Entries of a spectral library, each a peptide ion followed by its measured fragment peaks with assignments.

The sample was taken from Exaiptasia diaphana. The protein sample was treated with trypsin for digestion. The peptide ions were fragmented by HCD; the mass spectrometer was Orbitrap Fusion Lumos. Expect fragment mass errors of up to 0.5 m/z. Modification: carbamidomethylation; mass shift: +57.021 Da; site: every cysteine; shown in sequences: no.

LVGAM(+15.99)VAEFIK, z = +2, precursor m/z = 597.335
120.13 → 0.22 (F immonium)
129.18 → 0.38 (y1-H2O)
130.12 → 0.16
136.07 → 0.26
143.14 → 0.24
147.15 → 0.21 (y1)
157.11 → 0.14
159.08 → 0.12
173.08 → 0.15
175.16 → 0.13
183.16 → 0.11
185.19 → 1.00 (a2)
186.16 → 0.14
187.18 → 0.12
199.17 → 0.12
200.16 → 0.08
201.12 → 0.09
213.13 → 0.34 (b2)
215.09 → 0.10
226.18 → 0.11
244.13 → 0.13
270.15 → 0.13 (b3)
276.08 → 0.08
326.21 → 0.28
382.10 → 0.09
395.22 → 0.11
397.28 → 0.10
407.20 → 0.13 (y3)
425.35 → 0.10
427.42 → 0.14 (y7++)
459.38 → 0.12
484.19 → 0.08
498.19 → 0.09
536.22 → 0.14 (y4)
537.18 → 0.09
541.00 → 0.17 (y10++)
553.23 → 0.08
565.49 → 0.11
569.25 → 0.10 (b6-H2O)
575.41 → 0.15
579.32 → 0.14
580.31 → 0.13
581.27 → 0.08
583.23 → 0.13
588.48 → 0.11 (parent-H2O++)
607.32 → 0.23 (y5)
608.33 → 0.09 (y5 13C)
616.57 → 0.10
706.37 → 0.19 (y6)
707.35 → 0.08 (y6 13C)
722.23 → 0.11
781.34 → 0.11
789.37 → 0.13
835.28 → 0.08
853.33 → 0.13 (y7)
854.37 → 0.09 (y7 13C)
895.34 → 0.10
917.39 → 0.55
918.36 → 0.27
981.39 → 0.72 (y9)
982.37 → 0.42 (y9 13C)
1101.39 → 0.09
1102.38 → 0.18
1103.44 → 0.13
How sure: 0.98

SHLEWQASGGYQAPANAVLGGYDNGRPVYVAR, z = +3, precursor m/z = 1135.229
167.05 → 0.15
175.13 → 0.13 (y1)
225.14 → 1.00 (b2)
338.18 → 0.68 (b3)
403.20 → 0.29
408.15 → 0.14
467.18 → 0.68 (b4)
468.19 → 0.13 (b4 13C)
494.22 → 0.20
516.32 → 0.49 (y9++)
608.20 → 0.34
609.23 → 0.22
625.24 → 0.13
653.28 → 0.28 (b5)
704.35 → 0.26 (y6)
712.57 → 0.26 (y13++)
721.29 → 0.31
722.33 → 0.16
769.06 → 0.20 (y14++)
781.28 → 0.35 (b6)
836.29 → 0.31
837.26 → 0.17
852.31 → 0.23 (b7)
853.43 → 0.14 (b7 13C)
877.38 → 0.15
911.14 → 0.14 (y17++)
935.29 → 0.36
936.33 → 0.23
985.56 → 0.21
986.50 → 0.13
995.14 → 0.82 (y19++)
996.06 → 0.23
1026.21 → 0.16
1030.58 → 0.46 (y20++)
1031.40 → 0.59 (y9)
1032.40 → 0.25 (y9 13C)
1048.43 → 0.22 (b21++)
1049.48 → 0.19
1086.15 → 0.16
1091.43 → 0.20
1092.45 → 0.16
1094.62 → 0.32 (y21++)
1106.43 → 0.15 (y31+++)
1117.60 → 0.13
1125.76 → 0.20
1126.57 → 0.41
1129.36 → 0.18
1129.98 → 0.19 (b22++)
1176.16 → 0.15 (y22++)
1177.33 → 0.23
1178.45 → 0.15
1205.14 → 0.21
1220.40 → 0.13
1233.23 → 0.46 (y24++)
1234.20 → 0.19
1276.72 → 0.57 (y25++)
1277.59 → 0.17
1312.23 → 0.67 (y26++)
1313.05 → 0.23
1376.27 → 0.36 (y27++)
1377.07 → 0.14
1469.51 → 0.22 (y28++)
1470.15 → 0.17
1533.88 → 0.15 (y29++)
How sure: 0.99